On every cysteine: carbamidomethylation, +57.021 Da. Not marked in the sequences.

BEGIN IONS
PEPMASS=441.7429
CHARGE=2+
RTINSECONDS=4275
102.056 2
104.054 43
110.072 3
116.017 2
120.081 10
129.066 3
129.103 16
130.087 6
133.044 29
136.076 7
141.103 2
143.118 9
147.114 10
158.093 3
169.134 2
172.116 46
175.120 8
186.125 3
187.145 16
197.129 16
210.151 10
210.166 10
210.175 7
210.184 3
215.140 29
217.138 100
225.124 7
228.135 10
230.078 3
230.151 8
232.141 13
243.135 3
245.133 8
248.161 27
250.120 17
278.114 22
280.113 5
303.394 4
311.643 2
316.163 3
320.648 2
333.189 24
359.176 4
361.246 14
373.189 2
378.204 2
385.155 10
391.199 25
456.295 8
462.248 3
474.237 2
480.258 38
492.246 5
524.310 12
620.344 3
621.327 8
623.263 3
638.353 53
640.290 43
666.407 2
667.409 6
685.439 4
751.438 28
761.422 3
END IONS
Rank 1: MINYITK 99%
Chemical formula: C40H67N9O11S | Bonds covered: 6 of 6 | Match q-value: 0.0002 | Source protein: Small ribosomal subunit protein uS7m (mRpS7, Q9VKX4) | Organism: Drosophila melanogaster | Neutral mass: 881.471 Da | Stretches of unproven order: none
Fragment ions: 104.05 [M immonium] | 129.10 [y1-H2O+] | 130.09 [y1-NH3+] | 136.08 [Y immonium] | 147.11 [y1+] | 217.14 [a2+] | 230.15 [y2-H2O+] | 245.13 [b2+] | 248.16 [y2+] | 359.18 [b3+] | 361.25 [y3+] | 378.20 [internal YIT] | 391.20 [internal INY] | 492.25 [internal NYIT] | 524.31 [y4+] | 620.34 [y5-H2O+] | 621.33 [y5-NH3+] | 638.35 [y5+] | 751.44 [y6+]

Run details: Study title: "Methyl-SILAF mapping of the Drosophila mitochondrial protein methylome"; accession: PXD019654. Species sampled: Drosophila melanogaster. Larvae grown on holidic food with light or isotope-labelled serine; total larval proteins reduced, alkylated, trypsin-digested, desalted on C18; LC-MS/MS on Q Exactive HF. Protease for the digest: trypsin. These are HCD spectra.